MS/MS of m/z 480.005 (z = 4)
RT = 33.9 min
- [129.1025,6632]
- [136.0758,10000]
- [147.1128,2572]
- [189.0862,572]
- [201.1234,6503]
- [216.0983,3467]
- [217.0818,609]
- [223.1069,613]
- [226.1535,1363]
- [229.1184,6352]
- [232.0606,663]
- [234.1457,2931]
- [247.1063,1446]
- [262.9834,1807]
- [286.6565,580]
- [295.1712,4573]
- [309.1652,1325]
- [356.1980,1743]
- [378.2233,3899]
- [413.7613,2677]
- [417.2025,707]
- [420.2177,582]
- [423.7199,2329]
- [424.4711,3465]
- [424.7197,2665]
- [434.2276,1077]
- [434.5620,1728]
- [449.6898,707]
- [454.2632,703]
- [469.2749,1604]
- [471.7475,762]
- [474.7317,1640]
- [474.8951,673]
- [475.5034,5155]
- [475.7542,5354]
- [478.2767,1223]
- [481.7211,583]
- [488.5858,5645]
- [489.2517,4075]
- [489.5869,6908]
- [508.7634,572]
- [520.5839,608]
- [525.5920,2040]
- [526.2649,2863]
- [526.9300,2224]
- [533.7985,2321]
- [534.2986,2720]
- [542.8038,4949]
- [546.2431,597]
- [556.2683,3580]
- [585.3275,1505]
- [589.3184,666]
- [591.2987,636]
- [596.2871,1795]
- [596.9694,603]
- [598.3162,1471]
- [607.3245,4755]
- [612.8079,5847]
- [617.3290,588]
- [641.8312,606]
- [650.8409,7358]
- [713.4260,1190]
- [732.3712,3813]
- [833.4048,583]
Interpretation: PKVEYSEEELKTHISK, probability 0.99
Explained intensity: 59%; Cleavages seen: 11 of 15; From protein: X-ray repair cross-complementing protein 6 (XRCC6, P12956); Position in protein: 555-570; Residues whose order the peaks leave open: P1-K2, V3-E4, T12-I14
Identified fragments: immonium Y = 136.0758, y(11)²⁺ = 650.8409, y(1)-H2O = 129.1025, int. IS = 201.1234, int. VE = 229.1184, y(12)³⁺ = 488.5858, precursor-NH3⁴⁺ = 475.7542, precursor-H2O⁴⁺ = 475.5034, y(9)²⁺ = 542.8038, y(10)²⁺ = 607.3245, y(12)²⁺ = 732.3712, y(2) = 234.1457, y(9)-NH3²⁺ = 534.2986, y(7)²⁺ = 413.7613, y(1) = 147.1128, y(9)-H2O²⁺ = 533.7985, y(8)-H2O²⁺ = 469.2749, y(5) = 585.3275, y(10)-H2O²⁺ = 598.3162, b(2) = 226.1535, b(5)²⁺ = 309.1652, y(8)²⁺ = 478.2767, y(6) = 713.4260, y(11)³⁺ = 434.2276, b(7)²⁺ = 417.2025, b(4) = 454.2632, int. SE = 217.0818, y(11)-H2O²⁺ = 641.8312, b(9)²⁺ = 546.2431, b(5) = 617.3290, b(8)²⁺ = 481.7211, b(7) = 833.4048, int. SE-CO = 189.0862

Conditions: Derived from Homo sapiens. Protein cleavage by trypsin. Fragmentation type: HCD.